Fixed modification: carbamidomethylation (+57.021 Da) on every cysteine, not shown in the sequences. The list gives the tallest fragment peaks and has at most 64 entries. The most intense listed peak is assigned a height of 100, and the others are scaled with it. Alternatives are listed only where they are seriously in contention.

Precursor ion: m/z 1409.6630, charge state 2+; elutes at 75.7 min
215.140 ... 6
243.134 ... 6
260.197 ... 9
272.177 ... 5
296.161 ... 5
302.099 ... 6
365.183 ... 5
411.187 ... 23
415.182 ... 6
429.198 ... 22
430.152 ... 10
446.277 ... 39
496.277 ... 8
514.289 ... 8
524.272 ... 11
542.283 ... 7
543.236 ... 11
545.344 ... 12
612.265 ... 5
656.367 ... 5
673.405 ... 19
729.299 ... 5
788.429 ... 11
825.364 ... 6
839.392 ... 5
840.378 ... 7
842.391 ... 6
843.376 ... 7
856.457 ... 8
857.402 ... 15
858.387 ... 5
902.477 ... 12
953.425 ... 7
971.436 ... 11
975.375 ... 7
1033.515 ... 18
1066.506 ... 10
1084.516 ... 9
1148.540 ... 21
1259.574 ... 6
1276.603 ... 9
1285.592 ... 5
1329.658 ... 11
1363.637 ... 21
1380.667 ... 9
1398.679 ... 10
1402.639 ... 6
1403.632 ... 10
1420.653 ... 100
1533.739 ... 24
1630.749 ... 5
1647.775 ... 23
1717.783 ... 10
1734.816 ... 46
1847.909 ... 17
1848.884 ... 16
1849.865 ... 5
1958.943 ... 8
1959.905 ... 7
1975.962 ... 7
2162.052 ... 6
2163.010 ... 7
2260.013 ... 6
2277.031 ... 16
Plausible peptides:
1. ELADIDGEQLSNIGSQDMNDQVWLK, 99%
PTMs: none
Precursor error: -0.4 ppm
Intensity explained: 80%
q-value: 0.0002
Protein: Putative L-asparaginase (PBR_1713, D8DV97)
Residues: 65-89
Protein's organism: Segatella baroniae
Order not fixed by the main ion series: E1-L2, A3-D4, D6-E8, L24-K25
Peaks accounted for:
* 260.197 = y2+
* 446.277 = y3+
* 545.344 = y4+
* 673.405 = y5+
* 788.429 = y6+
* 902.477 = y7+
* 1033.515 = y8+
* 1148.540 = y9+
* 1276.603 = y10+
* 1363.637 = y11+
* 1420.653 = y12+
* 1533.739 = y13+
* 1647.775 = y14+
* 1734.816 = y15+
* 1847.909 = y16+
* 1975.962 = y17+
* 2277.031 = y20+
* 243.134 = b2+
* 429.198 = b4+
* 542.283 = b5+
* 843.376 = b8+
* 971.436 = b9+
* 1084.516 = b10+
* 1285.592 = b12+
* 1398.679 = b13+
* 1259.574 = y10-NH3+
* 1402.639 = y12-H2O+
* 1403.632 = y12-NH3+
* 1630.749 = y14-NH3+
* 1717.783 = y15-NH3+
* 1958.943 = y17-NH3+
* 2260.013 = y20-NH3+
* 296.161 = b3-H2O+
* 411.187 = b4-H2O+
* 524.272 = b5-H2O+
* 825.364 = b8-H2O+
* 953.425 = b9-H2O+
* 1066.506 = b10-H2O+
* 1380.667 = b13-H2O+
* 215.140 = a2+
* 514.289 = a5+
* 302.099 = DGE internal
* 415.182 = ADID internal

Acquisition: Sample: Segatella baroniae B14. Recorded for this sample: strain: B14; material: cells; medium: M2-B. The digestion used trypsin. Spectra were acquired by HCD fragmentation; the instrument was Q Exactive HF.